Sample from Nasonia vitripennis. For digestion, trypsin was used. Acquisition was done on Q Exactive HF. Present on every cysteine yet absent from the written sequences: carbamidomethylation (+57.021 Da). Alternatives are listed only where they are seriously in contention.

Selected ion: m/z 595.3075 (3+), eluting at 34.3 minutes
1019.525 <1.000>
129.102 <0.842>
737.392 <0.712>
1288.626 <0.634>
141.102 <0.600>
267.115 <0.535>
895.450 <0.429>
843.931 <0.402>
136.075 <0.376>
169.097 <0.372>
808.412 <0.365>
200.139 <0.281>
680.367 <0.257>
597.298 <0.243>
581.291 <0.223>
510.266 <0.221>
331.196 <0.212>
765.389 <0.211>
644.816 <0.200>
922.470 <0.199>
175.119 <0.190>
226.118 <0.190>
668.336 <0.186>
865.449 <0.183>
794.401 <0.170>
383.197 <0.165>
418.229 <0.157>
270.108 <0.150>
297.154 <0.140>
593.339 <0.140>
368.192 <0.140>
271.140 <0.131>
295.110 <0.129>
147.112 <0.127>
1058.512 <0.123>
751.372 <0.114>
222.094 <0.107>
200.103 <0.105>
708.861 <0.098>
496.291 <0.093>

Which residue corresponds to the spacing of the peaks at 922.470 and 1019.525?
The two peaks differ by 97.055; this matches proline (P), residue mass 97.053.

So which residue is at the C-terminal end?
Arginine (R)

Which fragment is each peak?
141.102  a2
169.097  b2
175.119  y1
200.103  internal AGA
200.139  internal AK
226.118  b3
270.108  internal PGD
271.140  internal AGAA
297.154  b4
368.192  b5
383.197  b9++
496.291  b6
510.266  y10++
593.339  b7
644.816  y13++
680.367  y6
708.861  y14++
737.392  y7
765.389  b9
808.412  y17++
843.931  y18++
865.449  y8
922.470  y9
1019.525  y10
1288.626  y13

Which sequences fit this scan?
PAGAAKPGDPGQGSSFALR
Conf.: 99%

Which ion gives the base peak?
m/z 1019.525 is assigned as y10, that is, the last 10 residues (PGQGSSFALR), charge 1+.

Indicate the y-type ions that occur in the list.
y1, y6, y7, y8, y9, y10, y13, y14, y17 and y18.